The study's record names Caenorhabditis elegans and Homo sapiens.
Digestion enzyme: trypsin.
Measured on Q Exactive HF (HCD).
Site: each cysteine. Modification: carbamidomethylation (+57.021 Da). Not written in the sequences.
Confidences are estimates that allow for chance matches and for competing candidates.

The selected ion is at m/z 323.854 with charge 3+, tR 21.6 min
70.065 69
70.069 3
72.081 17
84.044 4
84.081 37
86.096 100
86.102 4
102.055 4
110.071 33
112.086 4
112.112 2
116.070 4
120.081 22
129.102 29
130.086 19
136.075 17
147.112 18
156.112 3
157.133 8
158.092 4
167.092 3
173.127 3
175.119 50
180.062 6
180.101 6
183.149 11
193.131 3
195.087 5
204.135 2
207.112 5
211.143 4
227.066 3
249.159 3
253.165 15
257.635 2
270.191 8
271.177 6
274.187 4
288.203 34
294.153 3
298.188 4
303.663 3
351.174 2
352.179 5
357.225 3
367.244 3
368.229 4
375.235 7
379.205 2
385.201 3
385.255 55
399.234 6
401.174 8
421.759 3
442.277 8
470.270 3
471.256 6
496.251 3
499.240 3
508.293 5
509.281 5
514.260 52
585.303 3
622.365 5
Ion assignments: y1 at 175.119, y2 at 288.203, y3 at 385.255, y3^2+ at 193.131, b2 at 270.191, b3 at 399.234, b4 at 514.260, b4^2+ at 257.635, b5 at 585.303, y1-17 at 158.092, y2-17 at 271.177, y3-18 at 367.244, y3-17 at 368.229, b2-17 at 253.165, b4-18 at 496.251, int(PL-28) at 183.149, int(PL) at 211.143, immonium P at 70.065, immonium E-18 at 84.044, immonium L/I at 86.096, immonium E at 102.055, immonium R-17 at 112.086
Sequence: LREDAPLR [99%]
PTMs: none | Chemical formula: C41H72N14O13 | Calculated mass: 968.5403 Da | Share of listed intensity explained: 57% | Cleavages seen: 6 of 7 | From protein: LEM domain-containing protein 2 (LEMD2, Q8NC56) | Measured neutral mass: 968.540 Da | Order not shown by the fragments: L1-R2